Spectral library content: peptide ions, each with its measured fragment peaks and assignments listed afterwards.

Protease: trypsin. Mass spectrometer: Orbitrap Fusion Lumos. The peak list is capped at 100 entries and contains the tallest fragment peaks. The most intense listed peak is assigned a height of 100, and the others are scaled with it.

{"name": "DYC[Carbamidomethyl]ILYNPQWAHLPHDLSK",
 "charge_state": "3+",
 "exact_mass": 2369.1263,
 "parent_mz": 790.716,
 "m_z": [1818.9203,1428.7504,1428.7361,1380.8116,1353.6545,1322.7004,1320.6833,1248.7712,1222.6293,1221.6270,1221.6169,1204.6174,1203.6399,1135.6854,1093.5717,1084.5610,1082.5135,1020.6578,1017.5402,1006.5184,980.4872,946.5070,894.4410,893.4495,892.4471,883.5950,867.3975,823.4150,822.3999,813.5637,812.5555,809.4454,806.4791,773.4213,772.3901,768.3306,733.3735,713.4941,696.3647,694.3785,693.3627,669.3027,645.3248,620.2960,617.3303,600.4050,600.3024,598.3069,593.3234,574.2858,550.2624,546.2959,536.2810,487.3221,483.2322,478.3039,462.2563,461.2027,439.1261,433.2079,395.1780,387.2036,360.1573,359.2642,355.2328,348.1177,347.1340,332.1265,331.2343,314.1337,296.1241,284.1959,279.0942,278.1128,274.1219,260.1956,251.1020,249.1583,246.1256,242.1850,242.1495,235.1171,234.1438,233.0917,227.1749,226.1181,201.0868,199.1801,175.1180,173.0901,157.1326,147.1126,136.0756,133.0427,130.0854,129.1021,120.0805,110.0705,104.0521,101.0703],
 "y": [28.91,15.14,78.16,27.56,21.91,8.94,40.19,12.98,48.43,9.76,18.71,15.41,9.81,50.82,74.20,10.44,10.10,49.42,30.47,22.29,100.00,24.12,29.60,19.53,7.40,42.04,76.04,8.06,9.25,13.83,12.99,16.07,14.65,15.26,9.77,55.11,28.38,26.57,83.70,8.94,8.61,10.81,22.81,9.49,14.13,8.44,7.35,12.22,8.38,34.09,11.02,19.76,9.96,9.20,8.52,18.13,11.40,50.53,65.19,18.29,7.45,7.86,8.26,16.36,9.96,45.56,8.87,31.34,9.44,24.39,13.80,10.42,19.84,13.46,22.34,40.79,80.62,12.86,40.19,7.30,11.57,7.35,10.36,11.26,10.19,22.67,38.57,21.40,9.43,9.31,7.59,39.71,33.15,53.76,15.94,33.20,7.69,17.26,11.66,15.88],
 "assignment": ["y15","","y12","","","","","","","","","","y10","","","","","","y9","","","y8","","","","","","","","","","y7","","","","","internal PQWAHL","","y6","","","","","internal PQWAH","","","","","","","internal PHDLS","","","","internal PQWA","","y4","","b3","","internal WAH","internal C[Carbamidomethyl]IL","","","","","","","","","","","b2","","","","a2","","","","","","y2","","","","","","","","","y1","immonium Y","immonium C(cam)","y1-NH3","y1-H2O","","immonium H","","immonium Q"]}
Certainty: 0.99

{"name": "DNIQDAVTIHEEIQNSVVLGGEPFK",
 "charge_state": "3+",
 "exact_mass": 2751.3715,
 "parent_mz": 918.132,
 "m_z": [2410.2085,2282.1528,2167.1328,1997.0116,1783.8937,1782.8884,1645.8259,1516.8097,1387.7472,1365.6218,1343.6595,1274.6567,1257.6403,1250.6176,1231.6237,1215.6246,1197.6105,1197.1248,1160.5873,1146.6147,1145.5740,1144.5905,1136.5566,1133.5615,1129.5864,1119.5392,1107.5465,1047.5094,1033.5836,1032.5613,1031.5021,1019.4923,1018.5076,1008.4966,945.5410,903.4481,896.4107,895.4194,891.9581,883.4407,851.4255,846.4703,804.4230,788.4193,780.3862,766.3726,747.4007,739.3291,723.3676,709.3480,675.3343,657.2841,640.2581,637.3015,634.3176,610.2840,577.2996,569.2151,511.2473,509.2344,502.2676,489.2569,481.2406,396.1501,391.2332,387.1873,373.2227,369.1761,361.1988,357.1774,352.1981,343.1607,329.1815,326.1349,315.1671,315.1297,312.1270,301.1512,298.1400,294.1803,267.1082,249.0912,245.1284,244.0920,242.1501,230.0767,228.1345,217.1336,216.0974,213.0501,212.0661,202.0817,200.1392,195.0401,185.0555,175.1189,147.1125,129.1017,110.0711,101.0706],
 "y": [9.12,11.65,5.13,5.19,13.07,7.53,8.40,4.58,8.03,6.84,20.14,7.32,6.87,4.88,6.59,16.26,5.80,5.42,5.58,20.04,3.63,9.68,7.33,3.42,4.12,4.71,3.46,11.19,4.54,13.31,11.41,3.61,5.99,4.06,14.23,5.49,3.79,6.50,10.75,5.64,4.65,49.34,5.07,6.74,5.26,5.46,46.88,3.96,4.61,5.02,7.28,5.79,6.37,7.28,53.66,11.30,12.71,4.85,4.39,7.72,4.38,6.67,5.98,4.02,75.68,3.61,4.05,7.23,7.37,6.87,5.06,19.78,4.63,4.46,5.25,4.56,3.84,3.62,8.84,8.28,5.60,4.56,11.94,10.70,8.51,100.00,4.94,11.44,7.20,9.91,10.88,13.34,7.43,5.96,12.05,5.98,10.30,4.28,8.70,4.44],
 "assignment": ["y22","y21","y20","y18","y16 13C","y16","y15","y14","y13","b12","","y12","y12-NH3","","","","","","","y11","","","","","y11-NH3","","b10","","","y10","","","","","y9","","","b16-H2O^2","y16^2","y16-NH3^2","","y8","","","","","y7","b7-NH3","","","","b6","b6-NH3","","y6","b11-NH3^2","y5","b5-NH3","","internal IHEE","y4-H2O","","internal TIHE","internal HEE","y3","internal DAVT","y3-H2O","","","internal IQD","internal TIH","b3","","b3-NH3","a3","internal QDA","","internal NSV","","y2","internal HE","","internal PF","internal QD","internal IQ","b2","internal NI","internal PF-CO","internal QD-CO","b2-NH3","b2-H2O","a2","internal NI-CO","","","","y1","y1-H2O","immonium H","immonium Q"]}
Certainty: 0.99